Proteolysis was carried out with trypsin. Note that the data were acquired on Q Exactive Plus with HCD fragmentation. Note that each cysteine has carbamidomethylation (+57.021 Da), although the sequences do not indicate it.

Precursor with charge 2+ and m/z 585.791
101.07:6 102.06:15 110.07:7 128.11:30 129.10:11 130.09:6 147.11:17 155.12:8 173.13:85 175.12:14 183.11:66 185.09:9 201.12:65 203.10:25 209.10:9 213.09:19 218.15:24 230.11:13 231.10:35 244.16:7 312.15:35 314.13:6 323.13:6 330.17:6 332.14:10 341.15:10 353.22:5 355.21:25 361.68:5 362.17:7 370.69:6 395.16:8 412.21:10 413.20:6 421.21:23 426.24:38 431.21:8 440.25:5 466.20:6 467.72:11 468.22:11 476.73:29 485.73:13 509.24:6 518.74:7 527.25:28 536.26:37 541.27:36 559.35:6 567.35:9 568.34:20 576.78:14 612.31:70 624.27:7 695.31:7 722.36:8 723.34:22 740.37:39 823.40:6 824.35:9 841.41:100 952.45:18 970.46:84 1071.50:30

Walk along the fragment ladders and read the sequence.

Converting the precursor at m/z 585.791 (2+) to neutral mass gives 1169.567 Da.

Series: y; read from: C-terminus; start: water plus a proton (19.018):
y1 147.11: +128.09 = K
y2 218.15: +71.04 = A
y3 355.21: +137.06 = H
y4 426.24: +71.03 = A
y5 541.27: +115.03 = D
y6 612.31: +71.04 = A
y7 740.37: +128.06 = Q
y8 841.41: +101.04 = T
y9 970.46: +129.05 = E
y10 1071.50: +101.04 = T
Intact peptide (MH+) less the final y ion: 99.07 = V

Reading from the N-terminal end, the b series starts at a proton (1.007):
b2 201.12: +200.11 = tentatively L/I + S, or T + V, order unknown
b3 330.17: +129.05 = E
b4 431.21: +101.04 = T

Matched to VTETQADAHAK, 1169.568 Da calc.

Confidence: very high, 99%
Ions assigned: 841.41 (y8), 173.13 (a2), 970.46 (y9), 612.31 (y6), 183.11 (b2-H2O), 201.12 (b2), 740.37 (y7), 426.24 (y4), 536.26 (y10++), 541.27 (y5), 312.15 (b3-H2O), 231.10 (TE internal), 1071.50 (y10), 476.73 (y9-H2O++), 527.25 (y10-H2O++), 203.10 (TE-CO internal), 355.21 (y3), 218.15 (y2), 421.21 (y8++), 723.34 (y7-NH3), 213.09 (TE-H2O internal), 952.45 (y9-H2O), 147.11 (y1), 102.06 (immonium E), 576.78 (parent-H2O++), 485.73 (y9++), 230.11 (TQ internal), 129.10 (y1-H2O), 468.22 (b9-H2O++), 412.21 (y8-H2O++), 332.14 (TET internal), 209.10 (AH internal), 431.21 (b4), 722.36 (y7-H2O), 395.16 (ADAH internal), 110.07 (immonium H), 362.17 (y7-NH3++), 823.40 (y8-H2O), 314.13 (TET-H2O internal), 330.17 (b3), 370.69 (y7++), 413.20 (b4-H2O), 130.09 (y1-NH3), 101.07 (immonium Q), 361.68 (y7-H2O++)